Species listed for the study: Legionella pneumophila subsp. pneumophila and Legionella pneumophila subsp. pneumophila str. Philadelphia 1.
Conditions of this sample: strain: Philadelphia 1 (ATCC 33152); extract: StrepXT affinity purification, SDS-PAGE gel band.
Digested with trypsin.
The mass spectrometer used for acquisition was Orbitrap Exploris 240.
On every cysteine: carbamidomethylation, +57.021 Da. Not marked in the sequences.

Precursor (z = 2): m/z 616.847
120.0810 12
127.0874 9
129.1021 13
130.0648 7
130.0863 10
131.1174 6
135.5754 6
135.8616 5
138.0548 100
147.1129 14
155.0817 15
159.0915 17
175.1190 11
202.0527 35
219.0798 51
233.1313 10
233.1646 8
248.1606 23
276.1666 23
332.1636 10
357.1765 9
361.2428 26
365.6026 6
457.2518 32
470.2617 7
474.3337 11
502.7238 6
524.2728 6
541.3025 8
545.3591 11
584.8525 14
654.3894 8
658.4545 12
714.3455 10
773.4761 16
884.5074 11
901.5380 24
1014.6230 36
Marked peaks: 219.08 is b2 | 1014.62 is y9 | 361.24 is y3 | 901.54 is y8 | 248.16 is y2 | 773.48 is y7 | 155.08 is b2-CH4SO | 147.11 is y1 | 584.85 is parent-CH4SO++ | 129.10 is y1-H2O | 658.45 is y6 | 884.51 is y8-NH3 | 474.33 is y4 | 545.36 is y5 | 332.16 is b3 | 130.09 is y1-NH3 | 357.18 is int LQD | 470.26 is int LQDI
Candidate peptides:
1) AM(+15.99)LQDIAILTK, 99%
Mods: oxidation on M2
Calculated mass: 1231.6846 Da
Matched intensity: 49%
Cleavages seen: 9 of 10
Source protein: Chaperonin GroEL (groEL, Q5ZXP3)
Position in protein: 286-296
Observed mass: 1231.679 Da
Residues whose order the peaks leave open: A1-M2